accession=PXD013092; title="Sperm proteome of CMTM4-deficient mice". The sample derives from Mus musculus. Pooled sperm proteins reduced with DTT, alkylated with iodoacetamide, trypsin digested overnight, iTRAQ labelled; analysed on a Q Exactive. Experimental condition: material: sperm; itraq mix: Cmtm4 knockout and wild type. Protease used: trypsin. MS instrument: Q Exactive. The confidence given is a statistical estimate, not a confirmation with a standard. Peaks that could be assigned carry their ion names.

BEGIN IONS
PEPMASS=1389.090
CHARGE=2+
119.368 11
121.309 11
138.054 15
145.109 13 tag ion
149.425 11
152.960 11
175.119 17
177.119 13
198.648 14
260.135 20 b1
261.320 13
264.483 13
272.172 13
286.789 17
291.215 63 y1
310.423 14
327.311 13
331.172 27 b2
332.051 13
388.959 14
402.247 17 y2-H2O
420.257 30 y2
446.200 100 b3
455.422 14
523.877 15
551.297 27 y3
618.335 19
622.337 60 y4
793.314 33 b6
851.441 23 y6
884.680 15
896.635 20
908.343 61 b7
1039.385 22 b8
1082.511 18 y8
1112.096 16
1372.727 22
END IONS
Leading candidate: (+144.10)-N(+0.98)ADMSEDMQQDAVDC(+57.02)ATQAMEK(+144.10)
Posterior probability: 0.98
Lower-ranked matches: nothing close
Modified residues: an iTRAQ 4-plex tag on the N-terminus, deamidation on N1, carbamidomethylation on C15 and an iTRAQ 4-plex tag on K22
Calculated mass: 2776.1540 Da
Backbone bonds with an ion: 12 of 21
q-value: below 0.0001
Source protein: Dynein light chain 2, cytoplasmic (Dynll2, Q9D0M5)
Location: 10-31
Taxon: Mus musculus
Neutral mass: 2776.165 Da
Residues the ladder does not order: M4-E6, Q9-D14, C15-A16, T17-Q18